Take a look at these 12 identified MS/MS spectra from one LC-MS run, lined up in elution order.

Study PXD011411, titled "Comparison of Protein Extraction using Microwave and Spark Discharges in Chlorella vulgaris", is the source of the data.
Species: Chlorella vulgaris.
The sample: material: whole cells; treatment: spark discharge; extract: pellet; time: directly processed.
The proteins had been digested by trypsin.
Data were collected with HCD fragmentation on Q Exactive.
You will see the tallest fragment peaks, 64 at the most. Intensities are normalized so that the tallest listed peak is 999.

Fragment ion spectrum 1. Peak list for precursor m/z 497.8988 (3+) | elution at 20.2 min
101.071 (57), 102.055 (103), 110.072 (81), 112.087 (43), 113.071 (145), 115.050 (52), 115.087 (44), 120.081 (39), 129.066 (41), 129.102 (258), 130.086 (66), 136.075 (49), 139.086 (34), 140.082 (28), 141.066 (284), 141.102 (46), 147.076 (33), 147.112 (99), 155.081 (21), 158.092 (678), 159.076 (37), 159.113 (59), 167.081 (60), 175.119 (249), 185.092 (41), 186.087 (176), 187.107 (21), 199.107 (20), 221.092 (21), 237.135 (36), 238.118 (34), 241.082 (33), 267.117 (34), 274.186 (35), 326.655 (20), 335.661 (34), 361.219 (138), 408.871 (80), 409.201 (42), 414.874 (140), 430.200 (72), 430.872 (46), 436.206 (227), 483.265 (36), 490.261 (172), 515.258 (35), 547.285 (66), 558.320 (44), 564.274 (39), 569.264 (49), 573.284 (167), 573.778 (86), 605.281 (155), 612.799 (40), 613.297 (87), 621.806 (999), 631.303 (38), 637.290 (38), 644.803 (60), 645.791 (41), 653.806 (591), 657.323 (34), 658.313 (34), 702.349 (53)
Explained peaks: 175.119 [y1 +R], 274.186 [y2 +V], 361.219 [y3 +S], 490.261 [y4 +E], 637.290 [y5 +M[Oxidation]], 605.281 [y10++], 653.806 [y11++ +P], 436.206 [y11+++], 186.087 [b2 +NA], 573.284 [y10-CH4SO++], 621.806 [y11-CH4SO++], 644.803 [y11-H2O++], 158.092 [a2], 569.264 [internal-PGREE], 102.055 [imm. E], 112.087 [imm. R-NH3]
Proposed peptide: NAPGREETM[Oxidation]ESVR
How sure: 0.99
Alternatives: none found
Modifications: oxidation on M9 | Chemical formula: C58H98N20O24S | Cleavages seen: 7 of 12 | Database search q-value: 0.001 | Observed mass: 1490.675 Da

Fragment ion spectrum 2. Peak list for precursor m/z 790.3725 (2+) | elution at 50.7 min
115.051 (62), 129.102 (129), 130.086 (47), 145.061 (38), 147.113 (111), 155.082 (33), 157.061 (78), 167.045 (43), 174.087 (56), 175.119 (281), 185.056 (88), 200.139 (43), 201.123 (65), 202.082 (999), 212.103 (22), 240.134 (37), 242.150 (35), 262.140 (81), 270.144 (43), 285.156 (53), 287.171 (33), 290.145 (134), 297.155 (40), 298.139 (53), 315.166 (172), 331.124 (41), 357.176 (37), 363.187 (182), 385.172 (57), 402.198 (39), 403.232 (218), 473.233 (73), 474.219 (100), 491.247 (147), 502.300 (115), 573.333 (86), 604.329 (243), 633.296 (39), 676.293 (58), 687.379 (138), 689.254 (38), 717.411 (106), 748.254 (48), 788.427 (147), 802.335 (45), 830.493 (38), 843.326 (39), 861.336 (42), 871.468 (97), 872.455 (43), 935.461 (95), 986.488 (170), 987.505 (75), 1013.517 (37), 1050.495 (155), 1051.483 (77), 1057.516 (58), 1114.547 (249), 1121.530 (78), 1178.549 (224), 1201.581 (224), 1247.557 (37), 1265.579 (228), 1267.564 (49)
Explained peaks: 175.119 [y1 +R], 290.145 [y2 +D], 403.232 [y3 +I], 502.300 [y4 +V], 573.333 [y5 +A], 687.379 [y6 +N], 788.427 [y7 +T], 935.461 [y8 +M[Oxidation]], 1050.495 [y9 +D], 1121.530 [y10 +A], 1178.549 [y11 +G], 1265.579 [y12 +S], 633.296 [y12++], 202.082 [b2 +SN], 315.166 [b3 +L], 402.198 [b4 +S], 871.468 [y8-CH4SO], 986.488 [y9-CH4SO], 1114.547 [y11-CH4SO], 1201.581 [y12-CH4SO], 1247.557 [y12-H2O], 185.056 [b2-NH3], 297.155 [b3-H2O], 298.139 [b3-NH3], 385.172 [b4-NH3], 174.087 [a2], 287.171 [a3], 145.061 [internal-SG], 201.123 [internal-LS], 285.156 [internal-NAV], 331.124 [internal-SGAD]
Proposed peptide: SNLSGADM[Oxidation]TNAVIDR
How sure: 0.99
Alternatives: none found
Modifications: oxidation on M8 | Chemical formula: C62H106N20O26S | Cleavages seen: 13 of 14 | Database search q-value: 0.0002 | Observed mass: 1578.730 Da

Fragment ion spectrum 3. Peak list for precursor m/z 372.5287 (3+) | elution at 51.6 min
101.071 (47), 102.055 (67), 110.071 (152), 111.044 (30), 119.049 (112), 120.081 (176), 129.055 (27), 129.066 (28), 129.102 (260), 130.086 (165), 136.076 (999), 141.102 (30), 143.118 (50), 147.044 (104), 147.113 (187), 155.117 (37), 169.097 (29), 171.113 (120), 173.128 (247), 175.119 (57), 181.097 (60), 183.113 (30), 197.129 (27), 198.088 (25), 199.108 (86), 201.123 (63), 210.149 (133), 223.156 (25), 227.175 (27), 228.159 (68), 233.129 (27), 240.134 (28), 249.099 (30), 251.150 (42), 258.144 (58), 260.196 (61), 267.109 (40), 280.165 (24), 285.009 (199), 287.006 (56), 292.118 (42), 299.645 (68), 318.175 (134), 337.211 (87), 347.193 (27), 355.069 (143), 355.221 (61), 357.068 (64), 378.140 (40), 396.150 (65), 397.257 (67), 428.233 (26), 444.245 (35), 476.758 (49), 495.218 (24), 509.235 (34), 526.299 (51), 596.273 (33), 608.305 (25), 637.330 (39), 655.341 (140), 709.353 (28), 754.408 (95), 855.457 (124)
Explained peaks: 147.113 [y1 +K], 260.196 [y2 +L], 397.257 [y3 +H], 526.299 [y4 +E], 655.341 [y5 +E], 754.408 [y6 +V], 855.457 [y7 +T], 428.233 [y7++], 476.758 [y8++ +P], 318.175 [y8+++], 129.102 [y1-H2O], 130.086 [y1-NH3], 637.330 [y5-H2O], 233.129 [a2], 378.140 [internal-EEH-H2O], 396.150 [internal-EEH], 495.218 [internal-VEEH], 509.235 [internal-EEHL], 102.055 [imm. E], 110.071 [imm. H], 136.076 [imm. Y]
Proposed peptide: YPTVEEHLK
How sure: 0.99
Alternatives: none found
Modifications: none | Chemical formula: C51H78N12O16 | Cleavages seen: 8 of 8 | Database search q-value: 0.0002 | Observed mass: 1114.564 Da

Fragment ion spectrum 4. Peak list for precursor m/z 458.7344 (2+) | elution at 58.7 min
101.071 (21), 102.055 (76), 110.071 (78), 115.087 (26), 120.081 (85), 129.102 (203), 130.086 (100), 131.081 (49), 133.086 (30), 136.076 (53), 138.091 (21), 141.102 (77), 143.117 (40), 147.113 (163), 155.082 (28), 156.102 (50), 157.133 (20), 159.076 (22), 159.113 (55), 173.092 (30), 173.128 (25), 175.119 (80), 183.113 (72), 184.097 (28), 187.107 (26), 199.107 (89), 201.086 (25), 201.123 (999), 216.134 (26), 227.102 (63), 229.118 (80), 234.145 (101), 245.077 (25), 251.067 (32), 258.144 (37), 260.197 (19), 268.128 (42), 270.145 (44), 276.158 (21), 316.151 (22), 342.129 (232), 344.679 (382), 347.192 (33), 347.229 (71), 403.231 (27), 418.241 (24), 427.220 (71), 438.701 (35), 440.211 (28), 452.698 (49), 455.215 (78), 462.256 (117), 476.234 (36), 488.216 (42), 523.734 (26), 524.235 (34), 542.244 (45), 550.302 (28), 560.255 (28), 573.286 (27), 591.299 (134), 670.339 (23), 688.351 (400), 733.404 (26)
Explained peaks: 147.113 [y1 +K], 234.145 [y2 +S], 347.229 [y3 +L], 462.256 [y4 +D], 591.299 [y5 +E], 688.351 [y6 +P], 344.679 [y6++], 229.118 [b2 +DL], 455.215 [b4 +PE], 129.102 [y1-H2O], 130.086 [y1-NH3], 216.134 [y2-H2O], 573.286 [y5-H2O], 670.339 [y6-H2O], 201.123 [a2], 427.220 [a4], 199.107 [internal-PE-CO], 227.102 [internal-PE], 245.077 [internal-ED], 316.151 [internal-DLS], 342.129 [internal-PED], 542.244 [internal-PEDLS], 102.055 [imm. E]
Proposed peptide: DLPEDLSK
How sure: 0.99
Alternatives: none found
Modifications: none | Chemical formula: C39H65N9O16 | Cleavages seen: 6 of 7 | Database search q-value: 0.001 | Observed mass: 915.454 Da

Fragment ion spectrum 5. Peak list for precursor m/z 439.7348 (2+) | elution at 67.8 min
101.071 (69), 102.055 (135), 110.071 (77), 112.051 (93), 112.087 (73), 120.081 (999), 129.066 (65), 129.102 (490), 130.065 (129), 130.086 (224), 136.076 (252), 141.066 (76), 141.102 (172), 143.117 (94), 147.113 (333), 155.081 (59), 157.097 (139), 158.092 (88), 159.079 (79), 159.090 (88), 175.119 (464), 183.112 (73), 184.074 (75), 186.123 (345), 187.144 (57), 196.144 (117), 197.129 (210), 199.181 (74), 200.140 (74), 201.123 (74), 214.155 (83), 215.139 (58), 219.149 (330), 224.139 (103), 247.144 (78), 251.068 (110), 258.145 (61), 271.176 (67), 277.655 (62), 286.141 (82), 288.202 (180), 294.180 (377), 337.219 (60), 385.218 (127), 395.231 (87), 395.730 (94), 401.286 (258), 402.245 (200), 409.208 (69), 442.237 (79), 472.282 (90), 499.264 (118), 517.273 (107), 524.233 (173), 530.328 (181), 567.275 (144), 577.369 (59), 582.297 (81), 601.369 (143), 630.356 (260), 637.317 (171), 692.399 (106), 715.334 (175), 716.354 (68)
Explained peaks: 147.113 [y1 +K], 294.180 [y2 +F], 409.208 [y3 +D], 524.233 [y4 +D], 637.317 [y5 +I], 129.102 [y1-H2O], 130.086 [y1-NH3], 224.139 [b2-H2O], 337.219 [b3-H2O], 567.275 [b5-H2O], 715.334 [b6-NH3], 101.071 [a1], 214.155 [a2], 120.081 [imm. F]
Proposed peptide: QLIDDFK
How sure: 0.99
Alternatives: none found
Modifications: none | Chemical formula: C40H63N9O13 | Cleavages seen: 5 of 6 | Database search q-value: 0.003 | Observed mass: 877.455 Da
Another precursor seems to contribute: RLDGGTDAELLR [z=3] - 175.119 [y1], 288.202 [y2], 385.218 [b3], 401.286 [y3], 442.237 [b4], 499.264 [b5], 530.328 [y4], 601.369 [y5]

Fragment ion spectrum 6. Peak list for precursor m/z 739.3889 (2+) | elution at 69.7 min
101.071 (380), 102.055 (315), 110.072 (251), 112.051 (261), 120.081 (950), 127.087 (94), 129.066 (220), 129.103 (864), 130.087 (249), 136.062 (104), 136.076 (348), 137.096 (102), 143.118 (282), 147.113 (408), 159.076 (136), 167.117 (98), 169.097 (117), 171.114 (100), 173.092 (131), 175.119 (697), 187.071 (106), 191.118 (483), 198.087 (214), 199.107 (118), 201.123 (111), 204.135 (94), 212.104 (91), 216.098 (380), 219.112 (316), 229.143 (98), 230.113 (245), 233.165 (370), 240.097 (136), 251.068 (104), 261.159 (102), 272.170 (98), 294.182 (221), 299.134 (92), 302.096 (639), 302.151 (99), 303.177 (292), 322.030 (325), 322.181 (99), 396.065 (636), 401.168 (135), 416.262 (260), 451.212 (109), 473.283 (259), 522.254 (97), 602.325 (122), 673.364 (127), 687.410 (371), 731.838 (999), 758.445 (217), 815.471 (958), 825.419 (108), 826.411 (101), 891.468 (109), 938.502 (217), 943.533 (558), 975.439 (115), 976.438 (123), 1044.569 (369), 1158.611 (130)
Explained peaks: 175.119 [y1 +R], 303.177 [y2 +Q], 416.262 [y3 +L], 687.410 [y6 +SAL], 758.445 [y7 +A], 815.471 [y8 +G], 943.533 [y9 +Q], 1044.569 [y10 +T], 1158.611 [y11 +N], 219.112 [b2 +AF], 302.151 [b3-H2O], 191.118 [a2], 198.087 [internal-GAS-H2O], 212.104 [internal-ASA-H2O], 216.098 [internal-GAS], 230.113 [internal-ASA], 101.071 [imm. Q], 120.081 [imm. F]
Proposed peptide: AFTNTQGASALLQR
How sure: 0.99
Alternatives: none found
Modifications: none | Chemical formula: C63H104N20O21 | Cleavages seen: 10 of 13 | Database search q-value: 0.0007 | Observed mass: 1476.763 Da

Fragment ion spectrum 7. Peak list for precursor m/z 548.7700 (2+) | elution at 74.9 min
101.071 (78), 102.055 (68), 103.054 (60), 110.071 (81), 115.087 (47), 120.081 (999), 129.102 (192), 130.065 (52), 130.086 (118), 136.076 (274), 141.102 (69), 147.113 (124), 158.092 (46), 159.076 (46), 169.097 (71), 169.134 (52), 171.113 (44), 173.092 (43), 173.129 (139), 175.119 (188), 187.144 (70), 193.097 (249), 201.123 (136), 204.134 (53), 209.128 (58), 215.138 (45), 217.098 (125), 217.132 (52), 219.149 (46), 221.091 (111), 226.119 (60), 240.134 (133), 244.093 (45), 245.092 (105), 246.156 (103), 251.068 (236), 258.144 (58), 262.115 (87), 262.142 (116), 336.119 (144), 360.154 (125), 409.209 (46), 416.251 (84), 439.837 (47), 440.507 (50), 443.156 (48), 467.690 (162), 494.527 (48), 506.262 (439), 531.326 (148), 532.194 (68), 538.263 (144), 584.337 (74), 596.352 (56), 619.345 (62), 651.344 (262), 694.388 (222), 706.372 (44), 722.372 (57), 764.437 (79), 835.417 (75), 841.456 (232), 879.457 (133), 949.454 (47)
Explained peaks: 147.113 [y1 +K], 262.142 [y2 +D], 409.209 [y3 +F], 506.262 [y4 +P], 619.345 [y5 +L], 706.372 [y6 +S], 835.417 [y7 +E], 949.454 [y8 +N], 262.115 [b2 +FN], 129.102 [y1-H2O], 130.086 [y1-NH3], 245.092 [b2-NH3], 360.154 [internal-PFD], 102.055 [imm. E], 120.081 [imm. F]
Proposed peptide: FNESLPFDK
How sure: 0.99
Alternatives: none found
Modifications: none | Chemical formula: C51H73N11O16 | Cleavages seen: 8 of 8 | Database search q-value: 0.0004 | Observed mass: 1095.525 Da

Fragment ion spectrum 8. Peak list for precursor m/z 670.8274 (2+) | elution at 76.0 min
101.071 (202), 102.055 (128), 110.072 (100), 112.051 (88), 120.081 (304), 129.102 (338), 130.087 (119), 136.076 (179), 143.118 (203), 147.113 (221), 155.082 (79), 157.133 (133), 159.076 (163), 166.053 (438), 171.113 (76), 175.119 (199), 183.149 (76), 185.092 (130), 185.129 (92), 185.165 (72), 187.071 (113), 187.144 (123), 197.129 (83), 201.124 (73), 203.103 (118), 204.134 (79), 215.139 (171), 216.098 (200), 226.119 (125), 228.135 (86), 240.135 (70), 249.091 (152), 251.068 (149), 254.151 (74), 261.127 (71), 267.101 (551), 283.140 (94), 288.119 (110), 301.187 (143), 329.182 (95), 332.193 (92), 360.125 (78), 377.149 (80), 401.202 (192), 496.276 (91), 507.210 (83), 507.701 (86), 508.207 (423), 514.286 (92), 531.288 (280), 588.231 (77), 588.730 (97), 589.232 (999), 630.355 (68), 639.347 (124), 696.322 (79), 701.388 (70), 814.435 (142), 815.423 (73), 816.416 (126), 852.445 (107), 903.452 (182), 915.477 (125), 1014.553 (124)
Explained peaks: 166.053 [y1 +M[Oxidation]], 267.101 [y2 +T], 215.139 [b2 +IT], 401.202 [b4 +GE], 514.286 [b5 +L], 203.103 [y2-CH4SO], 249.091 [y2-H2O], 377.149 [y3-H2O], 197.129 [b2-H2O], 254.151 [b3-H2O], 496.276 [b5-H2O], 187.144 [a2], 288.119 [internal-TGE], 101.071 [imm. Q], 102.055 [imm. E]
Proposed peptide: ITGELLM[Oxidation]TAQTM[Oxidation]
How sure: 0.90
Alternatives: none found
Modifications: oxidation on M7 and oxidation on M12 | Chemical formula: C55H97N13O21S2 | Cleavages seen: 5 of 11 | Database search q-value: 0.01 | Observed mass: 1339.640 Da

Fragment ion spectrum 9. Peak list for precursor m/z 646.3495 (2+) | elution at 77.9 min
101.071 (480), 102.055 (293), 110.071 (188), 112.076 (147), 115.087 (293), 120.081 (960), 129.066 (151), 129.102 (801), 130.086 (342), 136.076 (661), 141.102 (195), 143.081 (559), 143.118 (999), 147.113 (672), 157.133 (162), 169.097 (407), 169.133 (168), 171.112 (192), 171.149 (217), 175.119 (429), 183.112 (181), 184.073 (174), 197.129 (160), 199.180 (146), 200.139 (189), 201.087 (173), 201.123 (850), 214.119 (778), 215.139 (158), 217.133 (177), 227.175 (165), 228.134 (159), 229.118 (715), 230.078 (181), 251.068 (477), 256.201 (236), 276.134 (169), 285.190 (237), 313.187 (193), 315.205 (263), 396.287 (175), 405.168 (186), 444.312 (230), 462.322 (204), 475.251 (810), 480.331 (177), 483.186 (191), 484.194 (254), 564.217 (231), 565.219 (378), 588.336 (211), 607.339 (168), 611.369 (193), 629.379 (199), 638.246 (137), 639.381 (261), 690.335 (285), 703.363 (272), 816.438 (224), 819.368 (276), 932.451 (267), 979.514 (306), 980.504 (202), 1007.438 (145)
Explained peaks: 147.113 [y1 +K], 475.251 [y5], 588.336 [y6 +L], 703.363 [y7 +D], 979.514 [y9 +YI], 143.081 [b2 +AA], 214.119 [b3 +A], 313.187 [b4 +V], 129.102 [y1-H2O], 130.086 [y1-NH3], 115.087 [a2], 285.190 [a4], 136.076 [imm. Y]
Proposed peptide: AAAVYIDLPGSSK
How sure: 0.99
Alternatives: none found
Modifications: none | Chemical formula: C58H94N14O19 | Cleavages seen: 7 of 12 | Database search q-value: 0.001 | Observed mass: 1290.684 Da

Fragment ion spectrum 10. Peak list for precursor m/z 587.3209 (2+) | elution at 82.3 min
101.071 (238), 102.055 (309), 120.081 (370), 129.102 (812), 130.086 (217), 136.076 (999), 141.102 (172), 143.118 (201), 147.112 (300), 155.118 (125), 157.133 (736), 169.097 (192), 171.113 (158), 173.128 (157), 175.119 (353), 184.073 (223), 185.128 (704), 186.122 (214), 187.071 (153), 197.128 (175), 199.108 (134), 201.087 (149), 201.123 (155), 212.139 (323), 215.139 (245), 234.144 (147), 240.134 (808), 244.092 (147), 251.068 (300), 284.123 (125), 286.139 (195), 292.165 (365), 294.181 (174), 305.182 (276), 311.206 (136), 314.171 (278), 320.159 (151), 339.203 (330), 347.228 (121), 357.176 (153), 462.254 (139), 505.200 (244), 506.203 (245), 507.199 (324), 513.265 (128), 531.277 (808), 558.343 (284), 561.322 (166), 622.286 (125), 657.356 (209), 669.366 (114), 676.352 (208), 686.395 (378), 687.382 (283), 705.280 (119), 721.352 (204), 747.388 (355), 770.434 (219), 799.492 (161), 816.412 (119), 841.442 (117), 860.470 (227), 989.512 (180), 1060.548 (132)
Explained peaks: 147.112 [y1 +K], 234.144 [y2 +S], 347.228 [y3 +L], 462.254 [y4 +D], 561.322 [y5 +V], 676.352 [y6 +D], 747.388 [y7 +A], 860.470 [y8 +L], 989.512 [y9 +E], 1060.548 [y10 +A], 185.128 [b2 +LA], 314.171 [b3 +E], 129.102 [y1-H2O], 130.086 [y1-NH3], 157.133 [a2], 286.139 [internal-ADV], 102.055 [imm. E]
Proposed peptide: LAELADVDLSK
How sure: 0.99
Alternatives: none found
Modifications: none | Chemical formula: C51H88N12O19 | Cleavages seen: 10 of 10 | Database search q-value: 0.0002 | Observed mass: 1172.627 Da

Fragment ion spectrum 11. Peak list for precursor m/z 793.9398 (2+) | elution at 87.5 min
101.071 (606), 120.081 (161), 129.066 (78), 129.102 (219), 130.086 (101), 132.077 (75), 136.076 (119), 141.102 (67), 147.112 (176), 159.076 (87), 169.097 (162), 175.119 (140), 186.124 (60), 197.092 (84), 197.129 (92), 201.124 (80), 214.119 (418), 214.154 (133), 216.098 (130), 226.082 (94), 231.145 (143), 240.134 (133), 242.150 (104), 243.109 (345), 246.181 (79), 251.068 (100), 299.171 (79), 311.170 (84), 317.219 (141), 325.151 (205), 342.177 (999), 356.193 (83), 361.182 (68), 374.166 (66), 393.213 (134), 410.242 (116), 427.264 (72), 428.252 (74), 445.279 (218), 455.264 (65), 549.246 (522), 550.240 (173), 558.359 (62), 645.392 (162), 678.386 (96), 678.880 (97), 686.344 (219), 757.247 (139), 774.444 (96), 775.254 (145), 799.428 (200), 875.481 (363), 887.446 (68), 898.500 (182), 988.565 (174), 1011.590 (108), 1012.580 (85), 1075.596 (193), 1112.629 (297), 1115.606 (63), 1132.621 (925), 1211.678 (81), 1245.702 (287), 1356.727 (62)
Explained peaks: 147.112 [y1 +K], 246.181 [y2 +V], 317.219 [y3 +A], 445.279 [y4 +Q], 558.359 [y5 +I], 645.392 [y6 +S], 774.444 [y7 +E], 875.481 [y8 +T], 988.565 [y9 +L], 1075.596 [y10 +S], 1132.621 [y11 +G], 1245.702 [y12 +I], 214.119 [b2 +VN], 342.177 [b3 +Q], 455.264 [b4 +I], 129.102 [y1-H2O], 130.086 [y1-NH3], 427.264 [y4-H2O], 428.252 [y4-NH3], 1115.606 [y11-NH3], 1356.727 [y13-NH3], 678.386 [y13-H2O++], 197.092 [b2-NH3], 325.151 [b3-NH3], 186.124 [a2], 201.124 [internal-SL], 214.154 [internal-QI-CO], 242.150 [internal-QI], 243.109 [internal-NQ], 299.171 [internal-QIG], 356.193 [internal-NQI], 101.071 [imm. Q]
Proposed peptide: VNQIGSLTESIQAVK
How sure: 0.99
Alternatives: none found
Modifications: none | Chemical formula: C68H119N19O24 | Cleavages seen: 13 of 14 | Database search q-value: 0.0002 | Observed mass: 1585.865 Da

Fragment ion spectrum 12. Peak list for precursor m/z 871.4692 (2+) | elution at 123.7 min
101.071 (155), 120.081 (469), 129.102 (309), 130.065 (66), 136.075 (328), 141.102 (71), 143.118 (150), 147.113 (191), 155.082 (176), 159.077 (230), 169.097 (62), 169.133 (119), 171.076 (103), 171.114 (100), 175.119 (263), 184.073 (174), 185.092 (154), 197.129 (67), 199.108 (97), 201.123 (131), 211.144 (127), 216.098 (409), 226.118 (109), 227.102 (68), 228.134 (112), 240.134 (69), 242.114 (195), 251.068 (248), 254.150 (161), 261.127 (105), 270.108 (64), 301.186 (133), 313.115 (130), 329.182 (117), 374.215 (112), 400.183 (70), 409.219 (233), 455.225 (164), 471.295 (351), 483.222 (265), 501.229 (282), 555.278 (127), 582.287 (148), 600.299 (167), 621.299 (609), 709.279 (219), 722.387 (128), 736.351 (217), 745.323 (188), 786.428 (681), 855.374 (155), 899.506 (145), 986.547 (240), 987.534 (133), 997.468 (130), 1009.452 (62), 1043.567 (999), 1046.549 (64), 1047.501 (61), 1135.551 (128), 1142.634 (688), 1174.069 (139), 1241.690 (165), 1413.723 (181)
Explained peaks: 175.119 [y1 +R], 374.215 [y3 +AQ], 786.428 [y7], 899.506 [y8 +L], 986.547 [y9 +S], 1043.567 [y10 +G], 1142.634 [y11 +V], 159.077 [b2 +TG], 216.098 [b3 +G], 329.182 [b4 +L], 501.229 [b6 +GD], 600.299 [b7 +V], 483.222 [b6-H2O], 582.287 [b7-H2O], 301.186 [a4], 228.134 [internal-GGL], 101.071 [imm. Q]
Proposed peptide: TGGLGDVVGSLPIAMAQR
How sure: 0.99
Alternatives: none found
Modifications: none | Chemical formula: C74H128N22O24S | Cleavages seen: 11 of 17 | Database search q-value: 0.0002 | Observed mass: 1740.924 Da